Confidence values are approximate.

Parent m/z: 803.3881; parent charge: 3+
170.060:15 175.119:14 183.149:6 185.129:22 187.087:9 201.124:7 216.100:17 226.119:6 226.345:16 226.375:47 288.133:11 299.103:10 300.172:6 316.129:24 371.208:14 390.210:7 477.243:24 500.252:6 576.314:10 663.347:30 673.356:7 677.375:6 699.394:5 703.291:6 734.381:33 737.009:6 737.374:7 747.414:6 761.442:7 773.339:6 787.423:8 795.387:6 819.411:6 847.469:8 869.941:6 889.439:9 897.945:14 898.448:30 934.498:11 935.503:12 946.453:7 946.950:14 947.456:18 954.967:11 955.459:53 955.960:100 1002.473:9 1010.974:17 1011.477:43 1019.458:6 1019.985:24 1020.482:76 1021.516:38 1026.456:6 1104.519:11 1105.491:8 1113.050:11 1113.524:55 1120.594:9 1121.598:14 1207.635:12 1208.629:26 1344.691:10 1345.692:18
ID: ALWEN(deam)GTYQHSVSSLASVSSQR
Assignment confidence: 0.50
Lower-ranked matches: ALWENGTYQ(deam)HSVSSLASVSSQR (confidence 0.45)
The doubt is over which residue is modified.
Protein: Protein FAM83B (FAM83B, Q5T0W9) | Protein positions: 299-320 | Protein's organism: Homo sapiens | Measured neutral mass: 2407.142 Da
Interpreted peaks for the first candidate: {"175.119": "y(1)", "185.129": "b(2)", "371.208": "b(3)", "390.210": "y(3)", "477.243": "y(4)", "500.252": "b(4)", "576.314": "y(5)", "663.347": "y(6)", "734.381": "y(7)", "773.339": "b(7)", "847.469": "y(8)", "934.498": "y(9)", "935.503": "y(9) isotope", "946.453": "y(18)-NH3++", "946.950": "y(18)-NH3++ isotope", "947.456": "y(18)-NH3++ 2nd isotope", "954.967": "y(18)++", "1010.974": "y(19)-NH3++", "1021.516": "y(10)", "1120.594": "y(11)", "1207.635": "y(12)", "1344.691": "y(13)"}

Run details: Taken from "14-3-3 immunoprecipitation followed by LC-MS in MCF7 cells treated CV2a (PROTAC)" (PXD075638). Species: Homo sapiens. Experimental condition: strain: MCF7; material: cells; extract: pan-14-3-3 immunoprecipitation. The digest was prepared with trypsin. Instrument: Orbitrap Exploris 480, HCD.